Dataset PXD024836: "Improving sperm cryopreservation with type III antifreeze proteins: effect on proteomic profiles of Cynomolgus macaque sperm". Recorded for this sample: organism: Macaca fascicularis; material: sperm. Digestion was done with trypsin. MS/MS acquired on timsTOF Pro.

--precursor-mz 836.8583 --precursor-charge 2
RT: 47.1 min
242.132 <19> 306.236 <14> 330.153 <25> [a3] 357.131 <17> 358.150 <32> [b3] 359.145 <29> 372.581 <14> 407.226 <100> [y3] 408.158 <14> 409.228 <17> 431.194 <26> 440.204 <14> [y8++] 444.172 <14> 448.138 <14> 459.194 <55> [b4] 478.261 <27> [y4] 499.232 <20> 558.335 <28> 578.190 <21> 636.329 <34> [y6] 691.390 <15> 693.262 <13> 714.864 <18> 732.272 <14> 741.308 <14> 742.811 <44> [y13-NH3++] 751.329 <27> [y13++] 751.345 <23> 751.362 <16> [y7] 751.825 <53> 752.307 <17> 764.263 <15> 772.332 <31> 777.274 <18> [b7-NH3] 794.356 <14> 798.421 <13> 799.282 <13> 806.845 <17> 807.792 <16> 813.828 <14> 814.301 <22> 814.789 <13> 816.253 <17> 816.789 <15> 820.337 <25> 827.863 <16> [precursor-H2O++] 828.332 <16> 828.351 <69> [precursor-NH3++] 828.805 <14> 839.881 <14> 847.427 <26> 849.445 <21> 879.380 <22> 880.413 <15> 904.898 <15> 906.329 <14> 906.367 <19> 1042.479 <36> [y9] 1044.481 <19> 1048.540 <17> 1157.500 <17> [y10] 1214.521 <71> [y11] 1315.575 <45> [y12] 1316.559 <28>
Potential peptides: {"GNWTGDYQDGTAPYK": "confident, 99%"}
Chemical formula: C74H101N19O26; Calculated monoisotopic mass: 1671.7165 Da; Explained intensity: 42%; Bond coverage: 10 of 14; Measured neutral mass: 1671.702 Da; Peptide ends: one end was not made by the enzyme